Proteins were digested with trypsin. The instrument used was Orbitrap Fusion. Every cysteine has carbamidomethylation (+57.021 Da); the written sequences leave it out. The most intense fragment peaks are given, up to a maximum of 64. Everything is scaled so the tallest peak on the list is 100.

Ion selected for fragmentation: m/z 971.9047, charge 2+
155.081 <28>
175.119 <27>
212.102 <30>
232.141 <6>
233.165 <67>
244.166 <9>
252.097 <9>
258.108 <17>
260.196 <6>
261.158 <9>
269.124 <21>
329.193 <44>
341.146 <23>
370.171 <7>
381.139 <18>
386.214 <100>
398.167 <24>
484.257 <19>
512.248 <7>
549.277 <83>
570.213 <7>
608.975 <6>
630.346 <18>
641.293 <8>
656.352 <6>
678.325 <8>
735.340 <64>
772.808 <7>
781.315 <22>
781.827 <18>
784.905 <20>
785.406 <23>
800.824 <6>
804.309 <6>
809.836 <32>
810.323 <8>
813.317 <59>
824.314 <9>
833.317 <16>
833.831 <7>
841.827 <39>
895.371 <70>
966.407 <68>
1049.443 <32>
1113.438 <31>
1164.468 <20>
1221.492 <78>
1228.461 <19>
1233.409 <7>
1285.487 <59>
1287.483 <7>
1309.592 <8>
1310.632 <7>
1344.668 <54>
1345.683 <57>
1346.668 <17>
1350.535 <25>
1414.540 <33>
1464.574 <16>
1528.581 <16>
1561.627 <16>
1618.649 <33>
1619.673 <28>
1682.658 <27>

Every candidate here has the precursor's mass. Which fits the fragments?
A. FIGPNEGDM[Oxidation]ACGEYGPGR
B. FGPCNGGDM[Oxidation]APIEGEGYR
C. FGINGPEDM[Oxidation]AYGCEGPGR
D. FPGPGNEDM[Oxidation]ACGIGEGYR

A, which is FIGPNEGDM[Oxidation]ACGEYGPGR. Per candidate, the matched b and y ions number 18 for A, 1 for B, 9 for C and 2 for D.

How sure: high, 99%
Interpreted peaks: 175.119 = y(1), 232.141 = y(2), 329.193 = y(3), 386.214 = y(4), 549.277 = y(5), 678.325 = y(6), 735.340 = y(7), 895.371 = y(8), 966.407 = y(9), 1113.438 = y(10), 1228.461 = y(11), 1285.487 = y(12), 1414.540 = y(13), 1528.581 = y(14), 813.317 = y(15) 2+, 1682.658 = y(16), 841.827 = y(16) 2+, 261.158 = b(2), 1049.443 = y(10)-CH4SO, 1164.468 = y(11)-CH4SO, 1221.492 = y(12)-CH4SO, 1350.535 = y(13)-CH4SO, 1464.574 = y(14)-CH4SO, 1561.627 = y(15)-CH4SO, 781.315 = y(15)-CH4SO 2+, 804.309 = y(15)-H2O 2+, 1618.649 = y(16)-CH4SO, 833.317 = y(16)-NH3 2+, 512.248 = b(5)-NH3, 641.293 = b(6)-NH3, 233.165 = a(2), 155.081 = internal GP, 212.102 = internal PN, 269.124 = internal GPN, 341.146 = internal PNE, 398.167 = internal GPNE